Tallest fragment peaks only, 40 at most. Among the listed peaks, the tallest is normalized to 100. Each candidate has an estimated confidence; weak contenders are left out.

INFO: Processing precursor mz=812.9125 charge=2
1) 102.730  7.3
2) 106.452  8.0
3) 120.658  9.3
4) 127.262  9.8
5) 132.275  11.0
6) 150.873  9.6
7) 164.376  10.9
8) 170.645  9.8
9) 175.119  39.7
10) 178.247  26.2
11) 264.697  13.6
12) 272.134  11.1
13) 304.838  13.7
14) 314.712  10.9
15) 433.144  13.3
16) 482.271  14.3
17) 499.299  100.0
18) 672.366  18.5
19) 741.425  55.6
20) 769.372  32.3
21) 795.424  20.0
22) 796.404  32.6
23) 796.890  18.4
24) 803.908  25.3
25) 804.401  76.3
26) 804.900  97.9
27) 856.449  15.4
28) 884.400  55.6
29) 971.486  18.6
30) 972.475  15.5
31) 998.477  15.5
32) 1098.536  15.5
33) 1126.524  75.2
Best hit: VFNHRDDLEPINR (highly likely)
Chemical formula: C70H109N23O22 | Calculated mass: 1623.8118 Da | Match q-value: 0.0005 | Observed mass: 1623.810 Da | Termini: one end was not made by the enzyme
Annotated peaks: {"499.299": "y4", "804.900": "precursor-NH3(2+)+i", "804.401": "precursor-NH3(2+)", "1126.524": "b9", "741.425": "y6", "884.400": "b7", "175.119": "y1", "769.372": "b6", "803.908": "precursor-H2O(2+)", "971.486": "y8", "1098.536": "a9", "856.449": "y7", "482.271": "y4-NH3", "272.134": "y2-NH3"}

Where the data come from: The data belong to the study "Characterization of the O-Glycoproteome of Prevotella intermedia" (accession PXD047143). Species of origin: Prevotella intermedia ATCC 25611 = DSM 20706. Experimental condition: strain: ATCC 25611. Proteins were digested with trypsin. Analysis was carried out on Orbitrap Fusion Lumos.